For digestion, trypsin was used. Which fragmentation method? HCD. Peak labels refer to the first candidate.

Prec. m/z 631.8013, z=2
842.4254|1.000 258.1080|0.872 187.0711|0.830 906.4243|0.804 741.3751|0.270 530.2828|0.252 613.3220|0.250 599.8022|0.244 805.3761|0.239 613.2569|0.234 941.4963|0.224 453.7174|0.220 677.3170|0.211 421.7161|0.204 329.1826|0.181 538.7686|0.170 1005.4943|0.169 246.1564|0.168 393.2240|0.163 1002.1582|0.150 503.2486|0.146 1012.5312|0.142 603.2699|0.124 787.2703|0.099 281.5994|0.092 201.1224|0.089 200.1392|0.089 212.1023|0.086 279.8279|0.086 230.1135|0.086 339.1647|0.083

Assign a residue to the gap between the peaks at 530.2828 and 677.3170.
The residue matching the gap of 147.0342 is methionine (M) with oxidation, residue mass 147.0354.

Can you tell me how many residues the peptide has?
Peptide length = 11 residues.

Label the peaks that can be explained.
246.1564 = y2; 393.2240 = y3; 530.2828 = y4; 677.3170 = y5; 339.1647 = y5(2+); 805.3761 = y6; 906.4243 = y7; 453.7174 = y7(2+); 1005.4943 = y8; 503.2486 = y8(2+); 538.7686 = y9(2+); 187.0711 = b2; 258.1080 = b3; 613.3220 = y5-CH4SO; 741.3751 = y6-CH4SO; 842.4254 = y7-CH4SO; 421.7161 = y7-CH4SO(2+); 941.4963 = y8-CH4SO; 1012.5312 = y9-CH4SO; 230.1135 = a3; 599.8022 = parent-CH4SO(2+); 201.1224 = int(VT); 329.1826 = int(VTQ)

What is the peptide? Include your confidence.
{"GEAVTQM(ox)HFAR": "high, 99%"}